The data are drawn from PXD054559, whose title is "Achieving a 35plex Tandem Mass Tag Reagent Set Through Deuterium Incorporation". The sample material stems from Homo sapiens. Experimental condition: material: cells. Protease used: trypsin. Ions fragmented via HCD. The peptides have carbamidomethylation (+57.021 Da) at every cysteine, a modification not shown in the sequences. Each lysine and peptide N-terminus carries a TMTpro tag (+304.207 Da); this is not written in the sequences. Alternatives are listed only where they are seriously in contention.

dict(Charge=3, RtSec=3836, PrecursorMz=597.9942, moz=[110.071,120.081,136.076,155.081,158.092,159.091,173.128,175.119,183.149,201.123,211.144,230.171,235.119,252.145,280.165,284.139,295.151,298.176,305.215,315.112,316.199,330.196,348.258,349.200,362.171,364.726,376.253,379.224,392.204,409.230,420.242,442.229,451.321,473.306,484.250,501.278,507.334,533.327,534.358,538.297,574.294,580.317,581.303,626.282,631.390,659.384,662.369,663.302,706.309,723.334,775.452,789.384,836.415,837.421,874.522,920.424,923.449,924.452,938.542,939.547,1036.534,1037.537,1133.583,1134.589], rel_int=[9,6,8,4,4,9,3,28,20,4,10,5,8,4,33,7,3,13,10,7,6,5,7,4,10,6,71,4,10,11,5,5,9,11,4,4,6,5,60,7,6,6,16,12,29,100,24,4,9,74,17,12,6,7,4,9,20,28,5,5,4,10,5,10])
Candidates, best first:
#1 APWPLSLPGCPHR: 99%
Mods: only the fixed ones
Formula: C76[13C]7H127N21[15N]2O19S
Bond coverage: 10 of 12
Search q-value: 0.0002
Protein match: Lysosomal acid phosphatase (ACP2, P11117)
Fragment matches:
| m/z | ion |
|---|---|
| 110.071 | imm(H) |
| 155.081 | internal-PG |
| 158.092 | y(1)-NH3 |
| 159.091 | imm(W) |
| 173.128 | internal-LS-CO |
| 175.119 | y(1) |
| 183.149 | internal-PL-CO |
| 201.123 | internal-LS |
| 211.144 | internal-PL |
| 235.119 | internal-PH |
| 280.165 | internal-PLS-H2O |
| 284.139 | internal-PW |
| 295.151 | y(2)-NH3 |
| 298.176 | internal-PLS |
| 305.215 | intact tag |
| 315.112 | internal-PGC |
| 348.258 | a(1) |
| 362.171 | y(6)++ |
| 376.253 | b(1) |
| 392.204 | y(3)-NH3 |
| 409.230 | y(3) |
| 473.306 | b(2) |
| 581.303 | internal-PWPLS |
| 626.282 | y(5) |
| 631.390 | a(3) |
| 659.384 | b(3) |
| 706.309 | y(6)-NH3 |
| 723.334 | y(6) |
| 836.415 | y(7) |
| 923.449 | y(8) |
| 938.542 | b(6)-H2O |
| 939.547 | b(6)-H2O iso1 |
| 1036.534 | y(9) |
| 1133.583 | y(10) |